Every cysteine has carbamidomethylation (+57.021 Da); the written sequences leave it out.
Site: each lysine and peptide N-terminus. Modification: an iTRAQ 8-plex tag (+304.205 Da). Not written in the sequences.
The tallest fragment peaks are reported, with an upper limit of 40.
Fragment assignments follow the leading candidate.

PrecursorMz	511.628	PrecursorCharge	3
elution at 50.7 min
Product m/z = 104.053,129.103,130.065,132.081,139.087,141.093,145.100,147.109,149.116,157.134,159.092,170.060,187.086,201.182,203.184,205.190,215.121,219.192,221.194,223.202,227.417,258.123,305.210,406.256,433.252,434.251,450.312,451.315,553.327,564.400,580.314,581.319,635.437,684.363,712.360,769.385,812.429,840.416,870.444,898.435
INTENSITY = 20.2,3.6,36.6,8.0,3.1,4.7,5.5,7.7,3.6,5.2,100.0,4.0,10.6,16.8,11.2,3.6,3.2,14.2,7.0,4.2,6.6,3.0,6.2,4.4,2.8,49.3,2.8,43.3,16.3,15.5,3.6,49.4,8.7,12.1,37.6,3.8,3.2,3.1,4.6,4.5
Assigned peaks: 451.315 [y1], 564.400 [y2], 635.437 [y3], 434.251 [b1], 581.319 [b2], 712.360 [b3], 898.435 [b4], 406.256 [a1], 553.327 [a2], 684.363 [a3], 870.444 [a4], 258.123 [WA internal], 104.053 [imm(M)], 159.092 [imm(W)], 305.210 [tag ion]
Match: EFMWALK [0.99]
Modifications: only the fixed ones
Chemical formula: C59[13C]14H113N15[15N]2O16S
Calculated monoisotopic mass: 1531.8682 Da
Backbone bonds with an ion: 6 of 6
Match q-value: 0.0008
Neutral mass: 1531.862 Da
Order taken from the database: none

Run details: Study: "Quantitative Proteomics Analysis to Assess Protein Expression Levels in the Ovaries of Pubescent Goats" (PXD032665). Species: Capra hircus. Sample conditions: strain: Anhui white goat; material: ovary; itraq mix: prepubertal and pubertal ovaries. Proteins were proteolysed with trypsin. Instrument for these spectra: Q Exactive HF.